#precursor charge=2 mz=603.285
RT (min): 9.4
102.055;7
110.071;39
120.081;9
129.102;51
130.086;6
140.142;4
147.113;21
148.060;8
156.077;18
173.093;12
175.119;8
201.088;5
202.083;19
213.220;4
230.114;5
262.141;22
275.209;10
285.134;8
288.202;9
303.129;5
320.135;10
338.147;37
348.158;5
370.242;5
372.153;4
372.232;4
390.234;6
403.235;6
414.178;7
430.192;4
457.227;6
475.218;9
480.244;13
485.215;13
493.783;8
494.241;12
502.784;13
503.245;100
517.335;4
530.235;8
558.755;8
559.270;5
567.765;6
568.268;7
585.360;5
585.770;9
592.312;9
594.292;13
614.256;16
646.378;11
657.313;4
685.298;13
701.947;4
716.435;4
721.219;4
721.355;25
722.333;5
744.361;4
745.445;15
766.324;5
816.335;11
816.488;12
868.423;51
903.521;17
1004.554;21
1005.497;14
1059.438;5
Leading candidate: AEHFEAMKDK
Match confidence: firm, 99%
Modifications: none
Formula: C52H80N14O17S
Explained intensity: 62%
Bond coverage: 9 of 9
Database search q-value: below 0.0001
From protein: Adenosylhomocysteinase (ahcY, F0RE81)
Protein positions: 290-299
Observed mass: 1204.555 Da
Residues the ladder does not order: none
Peak identities: {"y1": 147.113, "y2": 262.141, "y3": 390.234, "y5": 592.312, "y6": 721.355, "y7": 868.423, "y8²⁺": 503.245, "y9²⁺": 567.765, "b2": 201.088, "b3": 338.147, "b4": 485.215, "b5": 614.256, "b6": 685.298, "b7": 816.335, "b9²⁺": 530.235, "y1-H2O": 129.102, "y1-NH3": 130.086, "y8-H2O²⁺": 494.241, "y9-H2O²⁺": 558.755, "b3-H2O": 320.135, "a2": 173.093, "int. HF": 285.134, "int. FEA": 348.158, "int. EHF": 414.178, "imm. E": 102.055, "imm. H": 110.071, "imm. F": 120.081, "y9²⁺ iso1": 568.268}
Likely co-fragmented peptide: SNTSAVEIEKK [z=2] - b2 202.083, y2 275.209, b3 303.129, y4 517.335, y5 646.378, y6 745.445, y7 816.488, y8 903.521

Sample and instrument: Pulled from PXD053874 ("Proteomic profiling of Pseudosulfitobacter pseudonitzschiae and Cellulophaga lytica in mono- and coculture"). The study's record names Cellulophaga lytica and Pseudosulfitobacter pseudonitzschiae. Experimental condition: material: cells from agar colonies; medium: RMAR agar (1.2% agar). The protease here was trypsin. MS/MS on Orbitrap Exploris 480, fragmentation by HCD.